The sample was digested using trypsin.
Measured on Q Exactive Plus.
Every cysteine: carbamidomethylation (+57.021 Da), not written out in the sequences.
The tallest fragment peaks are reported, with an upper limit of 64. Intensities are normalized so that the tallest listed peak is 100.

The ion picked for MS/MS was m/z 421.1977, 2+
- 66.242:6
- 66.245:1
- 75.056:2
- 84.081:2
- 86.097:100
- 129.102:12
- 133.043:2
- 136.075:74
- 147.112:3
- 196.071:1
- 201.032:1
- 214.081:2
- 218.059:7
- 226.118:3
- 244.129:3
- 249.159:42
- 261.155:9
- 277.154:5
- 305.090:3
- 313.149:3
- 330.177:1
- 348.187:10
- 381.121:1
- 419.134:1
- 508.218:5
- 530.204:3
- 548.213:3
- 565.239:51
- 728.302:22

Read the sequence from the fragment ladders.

The neutral mass of the precursor (m/z 421.1977, 2+) is 840.381 Da.

Reading the y ions from the C-terminus, with water plus a proton (19.018) as the start:
y1 147.112: +128.094 = K
y2 261.155: +114.043 = N
y3 348.187: +87.032 = S
y4 508.218: +160.031 = C(+57.02)
y5 565.239: +57.021 = G
y6 728.302: +163.063 = Y
Gap from the last y ion to MH+: 113.09 = L/I

The matching sequence is LYGCSNK, which has a calculated mass of 840.380 Da. Telling L from I takes more than these masses.

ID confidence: very strong, 99%
Interpreted peaks:
84.08 → Imm-K-NH3
86.10 → Imm-L/I
129.10 → y1-H2O
133.04 → Imm-C(cam)
136.08 → Imm-Y
147.11 → y1
218.06 → internal GC
244.13 → y2-NH3
249.16 → a2
261.16 → y2
277.15 → b2
305.09 → internal GCS
330.18 → y3-H2O
348.19 → y3
381.12 → internal YGC
419.13 → internal GCSN
508.22 → y4
548.21 → y5-NH3
565.24 → y5
728.30 → y6